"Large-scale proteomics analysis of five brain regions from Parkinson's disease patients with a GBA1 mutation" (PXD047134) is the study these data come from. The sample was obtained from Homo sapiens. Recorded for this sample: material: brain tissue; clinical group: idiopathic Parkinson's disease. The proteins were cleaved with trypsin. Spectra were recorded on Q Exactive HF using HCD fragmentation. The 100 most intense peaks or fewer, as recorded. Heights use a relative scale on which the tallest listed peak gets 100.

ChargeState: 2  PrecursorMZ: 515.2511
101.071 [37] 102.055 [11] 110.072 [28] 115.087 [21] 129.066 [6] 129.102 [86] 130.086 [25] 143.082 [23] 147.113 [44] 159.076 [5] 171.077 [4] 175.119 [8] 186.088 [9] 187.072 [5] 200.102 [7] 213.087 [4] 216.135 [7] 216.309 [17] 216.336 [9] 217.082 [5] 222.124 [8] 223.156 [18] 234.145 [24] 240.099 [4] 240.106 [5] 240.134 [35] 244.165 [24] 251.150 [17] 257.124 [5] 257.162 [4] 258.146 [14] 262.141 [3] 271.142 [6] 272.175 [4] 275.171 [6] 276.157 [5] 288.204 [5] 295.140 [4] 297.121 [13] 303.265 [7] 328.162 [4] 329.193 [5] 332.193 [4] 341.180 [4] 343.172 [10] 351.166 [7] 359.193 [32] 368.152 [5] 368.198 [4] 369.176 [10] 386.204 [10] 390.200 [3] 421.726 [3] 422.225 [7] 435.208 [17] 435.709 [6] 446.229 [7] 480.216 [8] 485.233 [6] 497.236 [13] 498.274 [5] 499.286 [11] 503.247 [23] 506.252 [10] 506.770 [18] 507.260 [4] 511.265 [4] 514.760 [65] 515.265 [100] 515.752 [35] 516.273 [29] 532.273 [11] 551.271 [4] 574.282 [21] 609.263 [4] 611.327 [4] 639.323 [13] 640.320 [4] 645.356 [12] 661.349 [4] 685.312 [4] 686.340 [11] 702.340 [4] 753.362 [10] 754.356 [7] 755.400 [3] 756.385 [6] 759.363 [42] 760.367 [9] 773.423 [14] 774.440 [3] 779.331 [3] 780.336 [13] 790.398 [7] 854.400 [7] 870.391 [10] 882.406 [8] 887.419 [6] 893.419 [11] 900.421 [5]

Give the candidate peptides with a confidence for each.
AAQGQAGSPDK
Confidence: 0.99

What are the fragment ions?
147.113,y1
262.141,y2
359.193,y3
446.229,y4
503.247,y5
574.282,y6
702.340,y7
759.363,y8
887.419,y9
143.082,b2
271.142,b3
328.162,b4
129.102,y1-H2O
130.086,y1-NH3
341.180,y3-H2O
485.233,y5-H2O
685.312,y7-NH3
870.391,y9-NH3
435.208,y9-H2O++
115.087,a2
506.252,p-H2O++
257.124,internal-AQG
101.071,Imm-Q
435.709,y9-H2O++ isotope
760.367,y8 isotope

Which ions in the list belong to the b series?
b2, b3 and b4.